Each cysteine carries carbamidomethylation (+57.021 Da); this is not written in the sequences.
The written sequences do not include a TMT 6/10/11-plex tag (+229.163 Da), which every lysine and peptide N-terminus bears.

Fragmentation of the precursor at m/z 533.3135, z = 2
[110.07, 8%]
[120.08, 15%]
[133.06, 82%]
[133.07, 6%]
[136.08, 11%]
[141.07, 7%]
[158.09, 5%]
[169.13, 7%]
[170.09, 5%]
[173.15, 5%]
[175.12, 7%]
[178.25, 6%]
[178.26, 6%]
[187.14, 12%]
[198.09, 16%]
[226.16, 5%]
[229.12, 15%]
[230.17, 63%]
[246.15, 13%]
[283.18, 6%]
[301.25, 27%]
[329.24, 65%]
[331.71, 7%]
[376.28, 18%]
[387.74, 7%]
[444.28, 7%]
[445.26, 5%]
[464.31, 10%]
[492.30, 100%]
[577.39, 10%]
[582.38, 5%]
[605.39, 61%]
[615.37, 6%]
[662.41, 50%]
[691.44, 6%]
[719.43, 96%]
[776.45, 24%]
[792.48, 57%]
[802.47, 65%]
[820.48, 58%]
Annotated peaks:
- y1 +N, 133.06
- y2 +L, 246.15
- b1 +V, 329.24
- b2 +Y, 492.30
- b3 +L, 605.39
- b4 +G, 662.41
- b5 +G, 719.43
- b6 +T, 820.48
- y2-NH3, 229.12
- b6-H2O, 802.47
- a1, 301.25
- a2, 464.31
- a3, 577.39
- a5, 691.44
- a6, 792.48
- Y immonium, 136.08
- intact tag, 230.17
Peptide: VYLGGTLN [near certain]
Precursor mass error: +5.2 ppm
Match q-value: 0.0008
Measured neutral mass: 1064.612 Da
Termini: one end was not made by the enzyme

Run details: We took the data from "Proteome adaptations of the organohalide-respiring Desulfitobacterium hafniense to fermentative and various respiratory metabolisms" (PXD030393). Biological source: Desulfitobacterium hafniense DCB-2. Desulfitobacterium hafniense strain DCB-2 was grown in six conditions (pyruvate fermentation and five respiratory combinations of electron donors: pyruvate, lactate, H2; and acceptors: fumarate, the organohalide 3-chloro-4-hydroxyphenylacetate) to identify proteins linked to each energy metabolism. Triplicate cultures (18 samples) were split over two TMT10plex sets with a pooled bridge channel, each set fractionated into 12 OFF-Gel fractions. Conditions of this sample: strain: DCB-2; material: cells; extract: OFF-Gel peptide fraction; fraction: 03. The enzyme used for digestion was trypsin. The mass spectrometer used was Orbitrap Fusion Lumos, with HCD as the fragmentation method.